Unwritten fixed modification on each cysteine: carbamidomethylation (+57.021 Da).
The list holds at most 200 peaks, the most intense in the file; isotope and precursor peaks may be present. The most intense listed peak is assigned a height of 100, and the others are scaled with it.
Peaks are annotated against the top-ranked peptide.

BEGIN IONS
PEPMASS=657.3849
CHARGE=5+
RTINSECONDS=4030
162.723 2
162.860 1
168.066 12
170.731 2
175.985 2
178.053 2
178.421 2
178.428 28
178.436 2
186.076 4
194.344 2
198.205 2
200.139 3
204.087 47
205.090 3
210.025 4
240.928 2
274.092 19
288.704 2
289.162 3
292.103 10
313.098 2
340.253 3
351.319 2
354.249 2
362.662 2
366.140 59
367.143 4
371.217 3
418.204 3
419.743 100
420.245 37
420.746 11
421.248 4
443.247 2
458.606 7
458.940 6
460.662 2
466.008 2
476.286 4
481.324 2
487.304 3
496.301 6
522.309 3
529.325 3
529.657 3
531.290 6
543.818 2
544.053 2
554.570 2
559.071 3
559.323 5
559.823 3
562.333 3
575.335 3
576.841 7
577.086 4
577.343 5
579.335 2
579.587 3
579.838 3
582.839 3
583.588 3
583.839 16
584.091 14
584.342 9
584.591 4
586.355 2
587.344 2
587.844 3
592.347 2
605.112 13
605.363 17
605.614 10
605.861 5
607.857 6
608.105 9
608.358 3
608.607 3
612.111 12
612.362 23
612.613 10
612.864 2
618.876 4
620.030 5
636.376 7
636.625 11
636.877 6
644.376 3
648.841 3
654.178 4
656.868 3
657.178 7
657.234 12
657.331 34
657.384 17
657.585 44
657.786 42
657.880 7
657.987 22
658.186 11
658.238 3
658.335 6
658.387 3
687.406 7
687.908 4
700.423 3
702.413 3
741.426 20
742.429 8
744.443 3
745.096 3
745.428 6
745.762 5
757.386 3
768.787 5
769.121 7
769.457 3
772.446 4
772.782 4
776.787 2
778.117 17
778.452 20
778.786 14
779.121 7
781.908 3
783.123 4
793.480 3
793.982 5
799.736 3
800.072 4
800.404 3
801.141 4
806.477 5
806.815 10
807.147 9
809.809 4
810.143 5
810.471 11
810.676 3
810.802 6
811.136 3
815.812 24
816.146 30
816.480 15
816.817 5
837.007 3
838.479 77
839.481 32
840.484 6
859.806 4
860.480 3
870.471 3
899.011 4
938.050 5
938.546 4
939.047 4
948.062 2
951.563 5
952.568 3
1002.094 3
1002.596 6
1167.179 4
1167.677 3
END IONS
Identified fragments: 289.162 y2; 418.204 y3; 531.290 y4; 644.376 y5; 741.426 y6; 371.217 y6²⁺; 838.479 y7; 419.743 y7²⁺; 951.563 y8; 476.286 y8²⁺; 899.011 y16²⁺; 481.324 b4; 354.249 b6²⁺; 562.333 b11²⁺; 618.876 b12²⁺; 687.406 b13²⁺; 458.606 b13³⁺; 496.301 b14³⁺; 793.480 b15²⁺; 529.325 b15³⁺; 938.050 b18²⁺; 1002.094 b19²⁺; 745.096 b21³⁺; 778.117 b22³⁺; 815.812 b23³⁺; 288.704 b5-H2O²⁺; 657.384 precursor⁵⁺; 420.245 y7²⁺ isotope; 420.746 y7²⁺ 2nd isotope; 421.248 y7²⁺ 3rd isotope; 458.940 b13³⁺ isotope; 529.657 b15³⁺ isotope; 657.585 precursor⁵⁺ isotope; 657.786 precursor⁵⁺ 2nd isotope; 657.987 precursor⁵⁺ 3rd isotope; 687.908 b13²⁺ isotope; 742.429 y6 isotope; 745.428 b21³⁺ isotope; 745.762 b21³⁺ 2nd isotope; 778.452 b22³⁺ isotope; 778.786 b22³⁺ 2nd isotope; 779.121 b22³⁺ 3rd isotope; 793.982 b15²⁺ isotope; 816.146 b23³⁺ isotope; 816.480 b23³⁺ 2nd isotope; 816.817 b23³⁺ 3rd isotope; 839.481 y7 isotope; 840.484 y7 2nd isotope; 938.546 b18²⁺ isotope; 939.047 b18²⁺ 2nd isotope; 952.568 y8 isotope; 1002.596 b19²⁺ isotope
Ranking:
  RPVKLLSGGNTLHLVSTTKTEVIPPLIENR (prob. 99%)
PTMs: none; Chemical formula: C146H252N42O43; Monoisotopic mass: 3281.8823 Da; Intensity explained: 49%; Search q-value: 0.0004; Order not fixed by the main ion series: R1-K4, S7-T11, S16-T18, T20-E21, N29-R30

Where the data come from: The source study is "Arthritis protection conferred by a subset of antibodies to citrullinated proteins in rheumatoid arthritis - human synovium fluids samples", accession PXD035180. The origin of the sample is Homo sapiens. Conditions of this sample: material: synovial fluid, immunoprecipitated; clinical group: rheumatoid arthritis. Enzyme: trypsin. The measurements used Orbitrap Fusion Lumos as the mass spectrometer and HCD for fragmentation.